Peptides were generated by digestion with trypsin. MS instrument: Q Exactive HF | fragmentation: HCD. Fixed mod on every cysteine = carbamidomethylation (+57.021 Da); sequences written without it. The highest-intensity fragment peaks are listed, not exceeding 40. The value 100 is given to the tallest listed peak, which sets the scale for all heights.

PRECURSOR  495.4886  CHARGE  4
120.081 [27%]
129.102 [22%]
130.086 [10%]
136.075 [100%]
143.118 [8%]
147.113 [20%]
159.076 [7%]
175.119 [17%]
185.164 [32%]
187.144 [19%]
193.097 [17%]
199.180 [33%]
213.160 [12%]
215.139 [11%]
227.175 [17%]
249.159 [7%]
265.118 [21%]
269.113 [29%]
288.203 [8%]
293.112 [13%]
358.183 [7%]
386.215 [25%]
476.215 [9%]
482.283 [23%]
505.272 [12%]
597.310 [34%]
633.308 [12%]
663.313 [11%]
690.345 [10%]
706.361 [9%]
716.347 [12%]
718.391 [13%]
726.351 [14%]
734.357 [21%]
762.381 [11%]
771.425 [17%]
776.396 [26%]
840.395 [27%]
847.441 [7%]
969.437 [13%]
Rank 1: SNRFQTLYENEN(+0.98)GHIR
Estimated probability: 99%
Lower-ranked matches: none
Modified residues: deamidation on N12 | Calculated mass: 1977.9293 Da | Backbone bonds with an ion: 11 of 15 | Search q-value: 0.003 | Measured neutral mass: 1977.925 Da
Peak identities: y1 175.119; y2 288.203; y4 482.283; y5 597.310; y6 726.351; y7 840.395; y8 969.437; b3 358.183; b5 633.308; b6 734.357; b7 847.441; y8-H2O++ 476.215; b6-H2O 716.347; a6 706.361; internal-TL-CO 187.144; internal-TL 215.139; internal-YE-CO 265.118; internal-YE 293.112; immonium F 120.081; immonium Y 136.075